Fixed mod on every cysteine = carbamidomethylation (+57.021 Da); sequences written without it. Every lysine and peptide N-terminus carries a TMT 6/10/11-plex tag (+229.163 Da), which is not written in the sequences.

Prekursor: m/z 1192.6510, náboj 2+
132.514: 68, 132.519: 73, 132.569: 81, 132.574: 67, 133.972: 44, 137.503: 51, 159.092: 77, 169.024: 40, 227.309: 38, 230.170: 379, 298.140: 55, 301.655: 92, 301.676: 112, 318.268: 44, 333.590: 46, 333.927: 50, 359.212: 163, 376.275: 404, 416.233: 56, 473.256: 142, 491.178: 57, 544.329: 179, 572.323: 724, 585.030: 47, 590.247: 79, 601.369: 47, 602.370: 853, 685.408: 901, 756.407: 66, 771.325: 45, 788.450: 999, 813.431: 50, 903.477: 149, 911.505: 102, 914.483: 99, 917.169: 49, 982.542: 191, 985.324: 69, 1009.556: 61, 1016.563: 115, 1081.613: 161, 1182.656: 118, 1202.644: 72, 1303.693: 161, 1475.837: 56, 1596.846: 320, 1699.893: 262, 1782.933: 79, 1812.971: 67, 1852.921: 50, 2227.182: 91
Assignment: EGGVLPEAVTWLDWPEK - very high, 99%
Modifications: only the fixed ones
Formula: C106[13C]8H172N22[15N]2O31
Calculated mass: 2383.2829 Da
Precursor error: +1.9 ppm
Explained intensity: 80%
Bonds covered: 14 of 16
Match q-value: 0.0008
From protein: Formate dehydrogenase-N subunit alpha (fdnG, A0ABX6NIA5)
Protein's organism: Oceanidesulfovibrio marinus
Precursor neutral mass: 2383.287 Da
Order not shown by the fragments: P6-E7, P15-E16
Fragment matches: 159.092: immonium W, 230.170: whole tag, 298.140: int(PEA), 359.212: b1+, 376.275: y1+, 416.233: b2+, 473.256: b3+, 544.329: a4+, 572.323: b4+, 602.370: y3+, 685.408: b5+, 788.450: y4+, 903.477: y5+, 911.505: b7+, 982.542: b8+, 1016.563: y6+, 1081.613: b9+, 1182.656: b10+, 1202.644: y7+, 1303.693: y8+, 1596.846: b13+, 1699.893: y12+, 1782.933: b14+, 1812.971: y13+

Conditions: The biological source of the sample is Oceanidesulfovibrio marinus. The sample: run type: fraction series; strain: CS1; material: cells. The digestion used trypsin. Measured on Q Exactive Plus (HCD).